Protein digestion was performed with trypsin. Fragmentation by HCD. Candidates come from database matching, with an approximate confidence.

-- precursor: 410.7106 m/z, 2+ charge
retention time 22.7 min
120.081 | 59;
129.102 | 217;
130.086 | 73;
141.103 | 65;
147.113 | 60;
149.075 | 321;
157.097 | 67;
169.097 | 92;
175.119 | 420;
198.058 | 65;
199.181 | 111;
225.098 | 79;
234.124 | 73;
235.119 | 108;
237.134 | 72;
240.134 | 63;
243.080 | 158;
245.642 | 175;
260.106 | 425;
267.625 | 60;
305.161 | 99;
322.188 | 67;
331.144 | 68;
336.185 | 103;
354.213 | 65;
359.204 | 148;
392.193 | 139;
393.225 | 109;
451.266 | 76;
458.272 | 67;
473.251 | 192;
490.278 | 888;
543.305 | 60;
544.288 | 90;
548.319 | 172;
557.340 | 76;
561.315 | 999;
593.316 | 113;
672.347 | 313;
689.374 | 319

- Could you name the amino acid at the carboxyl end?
  Arginine, symbol R.

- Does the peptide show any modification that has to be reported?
  No, there is none to report.

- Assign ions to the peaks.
  120.081 immonium F, 141.103 internal AP-CO, 169.097 internal AP, 175.119 y1, 240.134 internal APA, 243.080 b2-NH3, 245.642 y4++, 260.106 b2, 305.161 y2-NH3, 322.188 y2, 331.144 b3, 393.225 y3, 473.251 y4-NH3, 490.278 y4, 544.288 y5-NH3, 561.315 y5, 672.347 y6-NH3, 689.374 y6

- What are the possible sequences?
  MQAPAFR (prob. 0.99)

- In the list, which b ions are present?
  b2 and b3.